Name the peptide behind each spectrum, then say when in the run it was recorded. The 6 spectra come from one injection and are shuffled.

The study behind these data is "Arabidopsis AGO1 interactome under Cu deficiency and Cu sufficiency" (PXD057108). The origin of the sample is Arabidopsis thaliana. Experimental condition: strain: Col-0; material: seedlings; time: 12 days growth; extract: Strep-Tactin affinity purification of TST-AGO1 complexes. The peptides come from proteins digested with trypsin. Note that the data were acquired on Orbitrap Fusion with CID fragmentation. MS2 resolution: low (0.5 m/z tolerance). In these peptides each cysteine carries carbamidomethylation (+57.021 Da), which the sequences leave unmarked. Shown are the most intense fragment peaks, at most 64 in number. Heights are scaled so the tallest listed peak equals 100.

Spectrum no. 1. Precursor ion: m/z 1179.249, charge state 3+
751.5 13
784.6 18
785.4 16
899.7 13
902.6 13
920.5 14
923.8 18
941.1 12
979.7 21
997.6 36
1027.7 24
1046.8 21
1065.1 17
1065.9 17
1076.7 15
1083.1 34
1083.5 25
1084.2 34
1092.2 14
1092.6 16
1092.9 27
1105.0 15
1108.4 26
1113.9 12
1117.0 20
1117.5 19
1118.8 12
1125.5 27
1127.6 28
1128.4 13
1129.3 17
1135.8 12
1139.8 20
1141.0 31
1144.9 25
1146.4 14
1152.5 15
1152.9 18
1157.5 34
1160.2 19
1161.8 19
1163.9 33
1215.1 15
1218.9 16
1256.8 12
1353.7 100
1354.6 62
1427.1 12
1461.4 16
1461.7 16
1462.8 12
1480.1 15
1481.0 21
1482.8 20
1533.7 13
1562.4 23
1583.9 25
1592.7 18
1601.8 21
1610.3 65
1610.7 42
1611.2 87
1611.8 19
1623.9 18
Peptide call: TSKPYSTVDETATNKESITEPVEEDVATQPIR
Match confidence: near certain, 99%
Could also be: n/a
Peak identities: 784.6 (y7), 899.7 (y8), 920.5 (b17++), 979.7 (b9), 1027.7 (b19++), 1083.1 (b20-H2O++), 1092.2 (b20++), 1108.4 (b10), 1141.0 (b21++), 1157.5 (y10), 1163.9 (y21++), 1215.1 (y22++), 1256.8 (y11), 1353.7 (y12), 1354.6 (y12 iso1), 1461.7 (b27++), 1482.8 (y13), 1583.9 (y14), 1610.3 (y29++), 1623.9 (b15)
tR = 45.5 min

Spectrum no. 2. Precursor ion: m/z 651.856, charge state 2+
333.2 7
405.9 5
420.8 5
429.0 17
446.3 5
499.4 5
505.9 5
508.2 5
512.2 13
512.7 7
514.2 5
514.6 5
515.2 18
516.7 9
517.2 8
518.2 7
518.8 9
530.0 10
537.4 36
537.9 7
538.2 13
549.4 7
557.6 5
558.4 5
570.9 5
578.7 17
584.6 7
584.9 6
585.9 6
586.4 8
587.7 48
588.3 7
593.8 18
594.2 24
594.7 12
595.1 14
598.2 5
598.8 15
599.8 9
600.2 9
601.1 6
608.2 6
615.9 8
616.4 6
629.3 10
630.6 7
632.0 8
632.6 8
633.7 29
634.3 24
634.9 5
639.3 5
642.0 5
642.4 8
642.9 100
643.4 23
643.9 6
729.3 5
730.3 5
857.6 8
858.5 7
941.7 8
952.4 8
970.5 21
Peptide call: NTIRDEKIGEK
Match confidence: near certain, 99%
Could also be: n/a
Peak identities: 333.2 (y3), 446.3 (y4), 600.2 (b5), 642.9 (precursor-H2O++), 729.3 (b6), 857.6 (b7), 952.4 (b8-H2O), 970.5 (b8)
tR = 22.1 min

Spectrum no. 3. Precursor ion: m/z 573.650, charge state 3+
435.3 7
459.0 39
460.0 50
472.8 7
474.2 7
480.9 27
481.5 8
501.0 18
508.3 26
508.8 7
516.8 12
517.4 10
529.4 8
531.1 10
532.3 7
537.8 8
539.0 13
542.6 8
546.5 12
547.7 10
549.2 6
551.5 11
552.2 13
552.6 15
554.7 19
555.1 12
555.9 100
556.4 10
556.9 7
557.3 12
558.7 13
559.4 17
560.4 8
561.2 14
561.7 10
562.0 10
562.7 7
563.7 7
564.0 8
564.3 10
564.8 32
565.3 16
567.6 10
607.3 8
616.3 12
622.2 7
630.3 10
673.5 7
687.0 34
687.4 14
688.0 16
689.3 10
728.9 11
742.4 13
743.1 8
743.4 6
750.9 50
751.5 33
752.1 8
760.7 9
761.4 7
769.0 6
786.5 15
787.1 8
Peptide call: FAQLEDAKEAVSGIIK
Match confidence: near certain, 99%
Could also be: n/a
Peak identities: 460.0 (b4), 472.8 (y9++), 516.8 (b9++), 552.2 (b10++), 616.3 (y6), 630.3 (y12++), 687.0 (y13++), 750.9 (y14++), 786.5 (y15++)
tR = 55.8 min

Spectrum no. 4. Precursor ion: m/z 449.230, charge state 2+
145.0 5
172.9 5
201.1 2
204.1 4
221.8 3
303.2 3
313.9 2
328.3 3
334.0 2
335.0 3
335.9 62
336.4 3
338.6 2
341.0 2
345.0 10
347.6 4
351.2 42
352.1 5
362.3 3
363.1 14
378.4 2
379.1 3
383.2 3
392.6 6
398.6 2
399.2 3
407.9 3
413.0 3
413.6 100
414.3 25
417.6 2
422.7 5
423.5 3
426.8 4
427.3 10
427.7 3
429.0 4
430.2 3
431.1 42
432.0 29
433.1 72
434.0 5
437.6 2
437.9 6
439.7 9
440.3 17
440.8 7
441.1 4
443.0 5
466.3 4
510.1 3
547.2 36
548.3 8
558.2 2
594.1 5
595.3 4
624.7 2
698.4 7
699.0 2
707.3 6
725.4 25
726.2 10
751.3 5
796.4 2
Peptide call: TAMKDFGK
Match confidence: near certain, 99%
Could also be: n/a
Peak identities: 145.0 (a2), 172.9 (b2), 204.1 (y2), 351.2 (y3), 352.1 (y3 iso1), 363.1 (y6++), 414.3 (b4-H2O), 440.3 (precursor-H2O++), 466.3 (y4), 547.2 (b5), 548.3 (b5 iso1), 707.3 (y6-H2O), 725.4 (y6), 726.2 (y6 iso1), 751.3 (b7), 796.4 (y7)
tR = 25.1 min

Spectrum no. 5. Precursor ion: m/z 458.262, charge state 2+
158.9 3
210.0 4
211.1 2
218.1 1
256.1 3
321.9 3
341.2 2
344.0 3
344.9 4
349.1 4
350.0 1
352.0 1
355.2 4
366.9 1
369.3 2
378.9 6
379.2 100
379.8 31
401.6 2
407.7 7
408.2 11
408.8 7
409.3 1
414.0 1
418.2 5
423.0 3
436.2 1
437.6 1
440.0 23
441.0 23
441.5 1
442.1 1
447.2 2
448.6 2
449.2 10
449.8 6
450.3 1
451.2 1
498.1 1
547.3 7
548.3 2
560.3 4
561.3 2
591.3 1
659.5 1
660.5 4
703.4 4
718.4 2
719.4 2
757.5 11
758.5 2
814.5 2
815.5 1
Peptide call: TGPIESLAK
Match confidence: near certain, 99%
Could also be: n/a
Peak identities: 158.9 (b2), 256.1 (b3), 379.2 (y7++), 408.2 (y8++), 418.2 (y4), 449.2 (precursor-H2O++), 547.3 (y5), 548.3 (y5 iso1), 660.5 (y6), 757.5 (y7), 758.5 (y7 iso1)
tR = 36.3 min

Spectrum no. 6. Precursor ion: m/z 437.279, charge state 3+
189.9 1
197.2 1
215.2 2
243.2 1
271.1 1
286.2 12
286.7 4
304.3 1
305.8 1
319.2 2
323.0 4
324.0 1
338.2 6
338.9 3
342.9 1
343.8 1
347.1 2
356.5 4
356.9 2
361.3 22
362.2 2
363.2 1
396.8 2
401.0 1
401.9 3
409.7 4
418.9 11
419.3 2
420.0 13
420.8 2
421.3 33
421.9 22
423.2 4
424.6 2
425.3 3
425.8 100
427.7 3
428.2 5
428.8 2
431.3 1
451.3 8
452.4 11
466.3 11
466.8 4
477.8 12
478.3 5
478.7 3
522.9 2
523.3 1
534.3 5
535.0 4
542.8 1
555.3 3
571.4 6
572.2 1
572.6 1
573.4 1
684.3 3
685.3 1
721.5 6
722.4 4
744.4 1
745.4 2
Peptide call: EILIRNPLLTK
Match confidence: near certain, 99%
Could also be: n/a
Peak identities: 286.2 (y5++), 338.2 (b3-H2O), 361.3 (y3), 362.2 (y3 iso1), 418.9 (b7++), 421.3 (y7++), 451.3 (b4-H2O), 466.3 (b8-H2O++), 477.8 (y8++), 571.4 (y5), 721.5 (b6-H2O)
tR = 50.8 min